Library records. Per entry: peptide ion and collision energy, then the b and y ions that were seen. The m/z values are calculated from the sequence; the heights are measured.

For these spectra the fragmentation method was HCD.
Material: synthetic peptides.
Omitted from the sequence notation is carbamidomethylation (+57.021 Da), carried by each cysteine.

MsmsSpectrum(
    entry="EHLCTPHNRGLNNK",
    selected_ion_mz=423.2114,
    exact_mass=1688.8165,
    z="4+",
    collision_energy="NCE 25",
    x=[147.113, 267.109, 350.525, 380.193, 408.228, 437.551, 475.246, 476.757, 515.244, 520.932, 525.284, 575.807, 655.823],
    rel_int=[13, 33, 20, 13, 20, 40, 67, 40, 40, 20, 100, 47, 33],
    label=["y1", "b2", "y9^3", "b3", "y7^2", "y11^3", "y12^3", "y8^2", "b13^3", "y13^3", "y9^2", "y10^2", "y11^2"]
)

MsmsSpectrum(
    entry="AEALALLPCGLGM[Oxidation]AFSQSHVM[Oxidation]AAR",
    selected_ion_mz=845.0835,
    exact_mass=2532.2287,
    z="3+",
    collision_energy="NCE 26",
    x=[175.119, 201.087, 272.124, 385.208, 456.245, 464.229, 569.329, 682.413, 712.824, 787.388, 797.877, 877.892, 926.419, 982.961, 1002.479, 1039.503, 1075.021, 1131.563, 1149.547],
    rel_int=[1, 4, 10, 5, 9, 2, 19, 8, 1, 1, 3, 3, 100, 21, 2, 8, 7, 3, 1],
    label=["y1", "b2", "b3", "b4", "b5", "y4", "b6", "b7", "y13^2", "y7", "y15^2", "y16^2", "y17^2", "y18^2", "y9", "y19^2", "y20^2", "y21^2", "y10"]
)

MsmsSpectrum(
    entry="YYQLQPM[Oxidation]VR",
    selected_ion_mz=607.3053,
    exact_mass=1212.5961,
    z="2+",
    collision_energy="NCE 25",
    x=[175.119, 259.641, 274.187, 327.134, 444.242, 455.193, 518.276, 525.774, 568.277, 646.334, 696.335, 759.418, 887.477, 1050.540],
    rel_int=[4, 3, 2, 20, 15, 40, 100, 7, 14, 43, 13, 48, 37, 3],
    label=["y1", "y4^2", "y2", "b2", "y7^2", "b3", "y4", "y8^2", "b4", "y5", "b5", "y6", "y7", "y8"]
)

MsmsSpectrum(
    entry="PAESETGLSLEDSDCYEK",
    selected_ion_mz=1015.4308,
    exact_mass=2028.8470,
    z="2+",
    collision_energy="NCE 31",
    x=[147.113, 169.097, 276.155, 298.140, 385.172, 439.219, 514.214, 599.249, 615.262, 672.284, 714.276, 785.368, 801.308, 872.400, 916.335, 1045.378, 1158.462, 1245.494, 1358.578, 1415.599, 1516.647, 1732.722, 1861.764],
    rel_int=[17, 79, 12, 93, 30, 11, 29, 52, 13, 16, 23, 18, 51, 11, 43, 43, 39, 100, 19, 63, 46, 22, 8],
    label=["y1", "b2", "y2", "b3", "b4", "y3", "b5", "y4", "b6", "b7", "y5", "b8", "y6", "b9", "y7", "y8", "y9", "y10", "y11", "y12", "y13", "y15", "y16"]
)

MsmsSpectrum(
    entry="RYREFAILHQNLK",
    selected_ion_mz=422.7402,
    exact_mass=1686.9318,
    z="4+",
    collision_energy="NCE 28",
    x=[147.113, 238.640, 260.197, 303.161, 320.182, 374.240, 376.696, 376.724, 396.221, 412.214, 438.907, 468.756, 476.921, 502.298, 514.616, 525.298, 542.319, 593.828, 639.357, 657.857, 714.878, 752.441, 936.505, 1049.589],
    rel_int=[30, 3, 7, 4, 19, 10, 3, 4, 14, 31, 39, 70, 99, 26, 19, 100, 3, 56, 17, 6, 9, 3, 3, 1],
    label=["y1", "b3^2", "y2", "b4^2", "y5^2", "y3", "b5^2", "y6^2", "b9^3", "b6^2", "b10^3", "b7^2", "b11^3", "y4", "b12^3", "b8^2", "y9^2", "b9^2", "y5", "b10^2", "b11^2", "y6", "b7", "b8"]
)

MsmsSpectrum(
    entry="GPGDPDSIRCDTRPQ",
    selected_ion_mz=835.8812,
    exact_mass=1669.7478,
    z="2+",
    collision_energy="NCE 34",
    x=[147.076, 155.081, 212.103, 244.129, 327.130, 501.278, 566.780, 616.305, 672.820, 714.320, 758.844, 762.847, 776.336, 1170.484],
    rel_int=[2, 2, 2, 13, 5, 45, 26, 2, 100, 6, 1, 1, 3, 17],
    label=["y1", "b2", "b3", "y2", "b4", "y4", "y9^2", "y5", "y11^2", "b13^2", "y13^2", "b14^2", "y6", "b11"]
)

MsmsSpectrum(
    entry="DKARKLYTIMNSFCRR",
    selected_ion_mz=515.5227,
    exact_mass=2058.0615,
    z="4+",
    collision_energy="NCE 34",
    x=[175.119, 244.129, 300.185, 315.166, 356.727, 363.179, 420.201, 438.259, 471.267, 485.721, 488.782, 542.263, 545.324, 582.308, 592.787, 599.362, 605.987, 648.685, 674.318, 711.382, 712.446, 730.860, 794.908],
    rel_int=[65, 5, 3, 3, 19, 5, 11, 19, 6, 55, 11, 53, 5, 10, 82, 8, 100, 3, 45, 3, 5, 8, 3],
    label=["y1", "b2", "b5^2", "b3", "b6^2", "y5^2", "y6^2", "b7^2", "b4", "y7^2", "b8^2", "y8^2", "b9^2", "y13^3", "y9^2", "b5", "y14^3", "y15^3", "y10^2", "b12^2", "b6", "y11^2", "y12^2"]
)

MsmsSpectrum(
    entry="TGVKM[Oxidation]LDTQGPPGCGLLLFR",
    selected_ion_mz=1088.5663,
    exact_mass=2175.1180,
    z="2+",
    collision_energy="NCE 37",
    x=[159.076, 175.119, 258.145, 322.187, 386.240, 435.271, 533.275, 548.355, 565.313, 646.359, 718.461, 761.386, 935.513, 1032.566, 1129.619, 1186.640, 1314.699, 1415.746, 1530.773, 1643.857],
    rel_int=[15, 42, 22, 27, 14, 24, 8, 17, 8, 6, 24, 9, 15, 30, 67, 100, 26, 41, 23, 16],
    label=["b2", "y1", "b3", "y2", "b4", "y3", "b5", "y4", "y10^2", "b6", "y6", "b7", "y8", "y9", "y10", "y11", "y12", "y13", "y14", "y15"]
)